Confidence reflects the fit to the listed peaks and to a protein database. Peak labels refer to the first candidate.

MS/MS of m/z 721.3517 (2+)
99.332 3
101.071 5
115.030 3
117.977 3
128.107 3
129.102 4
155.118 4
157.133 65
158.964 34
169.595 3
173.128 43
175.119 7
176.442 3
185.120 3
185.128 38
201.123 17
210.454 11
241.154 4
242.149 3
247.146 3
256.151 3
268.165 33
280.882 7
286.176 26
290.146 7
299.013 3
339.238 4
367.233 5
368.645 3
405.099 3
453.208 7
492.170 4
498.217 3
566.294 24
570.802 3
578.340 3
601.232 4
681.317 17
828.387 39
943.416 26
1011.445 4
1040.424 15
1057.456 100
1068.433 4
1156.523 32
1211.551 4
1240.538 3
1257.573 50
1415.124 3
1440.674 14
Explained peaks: 157.133 = a2, 173.128 = int(TV-CO), 175.119 = y1, 185.128 = b2, 201.123 = int(TV), 268.165 = b3-H2O, 286.176 = b3, 290.146 = y2, 367.233 = b4-H2O, 453.208 = y3, 492.170 = int(NDFD), 566.294 = y4, 681.317 = y5, 828.387 = y6, 943.416 = y7, 1040.424 = y8-NH3, 1057.456 = y8, 1156.523 = y9, 1240.538 = y10-NH3, 1257.573 = y10
Candidate: AITVNDFDLYS(fo)R
Chance of being right: 90%
Other contenders: none found
Mass error: +0.2 ppm | Explained intensity: 78% | Bond coverage: 10 of 11 | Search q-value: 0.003 | From protein: Putative Surface associated S-layer protein (NCAV_0187, A0A2K5AP30) | Position in protein: 284-295 | Taxon: Candidatus Nitrosocaldus | Precursor neutral mass: 1440.689 Da | Residues the ladder does not order: A1-I2

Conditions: Organism(s): Candidatus Nitrosocaldus cavascurensis. The study investigates the subunit composition of the archaeal ammonia monooxygenase (AMO) complex using blue-native PAGE complexome profiling of membrane protein complexes. This dataset covers the thermophilic ammonia-oxidizing archaeon Nitrosocaldus cavascurensis, grown as a bioreactor batch culture; selected gel bands from one membrane preparation were analysed by mass spectrometry. Conditions of this sample: material: cell membrane fraction; medium: freshwater medium with 1 mM ammonium chloride and 1 mM pyruvate; setting: bioreactor batch culture at 68 °C, pH 7.0; extract: n-dodecyl-beta-D-maltoside solubilized membrane proteins, blue-native PAGE gel bands. Peptides were generated by digestion with trypsin. The data come from Q Exactive HF. The peak lists were processed by MaxQuant, which moves fragments of known charge to their 1+ m/z.